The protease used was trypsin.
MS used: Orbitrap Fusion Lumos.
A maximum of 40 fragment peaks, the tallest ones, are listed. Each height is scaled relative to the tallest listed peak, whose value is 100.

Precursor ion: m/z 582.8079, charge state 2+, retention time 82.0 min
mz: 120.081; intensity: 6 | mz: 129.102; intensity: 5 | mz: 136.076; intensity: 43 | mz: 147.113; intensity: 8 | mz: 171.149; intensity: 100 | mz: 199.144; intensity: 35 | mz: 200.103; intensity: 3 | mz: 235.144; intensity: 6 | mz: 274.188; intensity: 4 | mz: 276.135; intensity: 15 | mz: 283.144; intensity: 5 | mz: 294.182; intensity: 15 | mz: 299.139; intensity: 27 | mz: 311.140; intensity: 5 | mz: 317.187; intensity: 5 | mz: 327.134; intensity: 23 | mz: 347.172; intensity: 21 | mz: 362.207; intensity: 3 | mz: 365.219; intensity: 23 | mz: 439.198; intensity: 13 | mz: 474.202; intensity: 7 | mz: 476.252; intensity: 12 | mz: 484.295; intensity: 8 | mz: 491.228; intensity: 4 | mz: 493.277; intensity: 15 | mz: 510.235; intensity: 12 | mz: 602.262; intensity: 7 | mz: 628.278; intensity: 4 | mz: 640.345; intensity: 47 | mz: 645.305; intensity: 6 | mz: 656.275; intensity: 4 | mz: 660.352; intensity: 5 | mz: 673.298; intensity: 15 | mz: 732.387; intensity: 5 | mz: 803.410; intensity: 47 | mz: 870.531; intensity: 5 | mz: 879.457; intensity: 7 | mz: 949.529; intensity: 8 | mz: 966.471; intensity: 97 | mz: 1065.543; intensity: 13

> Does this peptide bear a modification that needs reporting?
No reportable modification.

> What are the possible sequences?
- VVYYFQAFK (prob. 99%)

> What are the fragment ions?
120.081 F immonium
129.102 y1-H2O
136.076 Y immonium
147.113 y1
171.149 a2
199.144 b2
200.103 int(QA)
276.135 int(FQ)
283.144 int(YF-CO)
294.182 y2
299.139 int(YY-CO)
311.140 int(YF)
327.134 int(YY)
347.172 int(FQA)
362.207 b3
365.219 y3
439.198 int(YFQ)
474.202 int(YYF)
476.252 y4-NH3
493.277 y4
510.235 int(YFQA)
602.262 int(YYFQ)
640.345 y5
803.410 y6
966.471 y7
1065.543 y8

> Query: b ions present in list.
b2 and b3.